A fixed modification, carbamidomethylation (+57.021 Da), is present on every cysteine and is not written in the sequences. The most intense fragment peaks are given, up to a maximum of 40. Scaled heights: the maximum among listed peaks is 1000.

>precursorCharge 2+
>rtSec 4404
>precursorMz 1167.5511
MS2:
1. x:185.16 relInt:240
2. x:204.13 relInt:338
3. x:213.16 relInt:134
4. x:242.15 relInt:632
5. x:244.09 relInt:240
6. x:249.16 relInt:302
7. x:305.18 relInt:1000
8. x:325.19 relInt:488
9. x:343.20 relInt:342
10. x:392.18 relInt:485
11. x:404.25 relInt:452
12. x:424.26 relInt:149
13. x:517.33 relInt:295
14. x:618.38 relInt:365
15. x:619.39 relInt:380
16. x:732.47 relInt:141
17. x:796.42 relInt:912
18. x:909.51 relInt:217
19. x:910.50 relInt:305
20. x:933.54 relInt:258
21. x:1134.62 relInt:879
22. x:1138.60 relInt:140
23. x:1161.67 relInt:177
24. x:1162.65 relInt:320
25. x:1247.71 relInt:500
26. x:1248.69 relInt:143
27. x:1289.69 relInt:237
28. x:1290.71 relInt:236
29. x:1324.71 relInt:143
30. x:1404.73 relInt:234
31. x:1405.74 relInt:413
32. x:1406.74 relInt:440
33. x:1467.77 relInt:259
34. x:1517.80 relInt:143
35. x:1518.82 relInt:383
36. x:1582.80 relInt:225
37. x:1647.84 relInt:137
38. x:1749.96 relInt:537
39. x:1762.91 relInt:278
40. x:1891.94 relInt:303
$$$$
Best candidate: IYDMDNDGYISNGELFQVLK
Conf.: 90%
Alternative assignments: none
Modifications: none | Calculated mass: 2333.0886 Da | Error: -0.4 ppm | Bond coverage: 6 of 19
Interpreted peaks: 249.16 = a2, 392.18 = b3, 933.54 = y8, 1134.62 = y10, 1247.71 = y11, 1467.77 = y13, 1582.80 = y14

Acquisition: The specimen is from Drosophila melanogaster. The study examines how the CELF family RNA-binding protein Bruno 1 (Bru1) controls myofibril assembly, growth and maturation and a developmental splicing transition in Drosophila indirect flight muscle. Whole-proteome label-free mass spectrometry compared control (w1118) and bru1 mutant (bru1M2) flight muscle at 72 h after puparium formation and in 1-day adults, with 4 biological replicates per genotype, alongside mRNA-Seq. Sample details: material: flight muscle. The sample was digested using trypsin. Note that the data were acquired on Q Exactive HF with HCD fragmentation.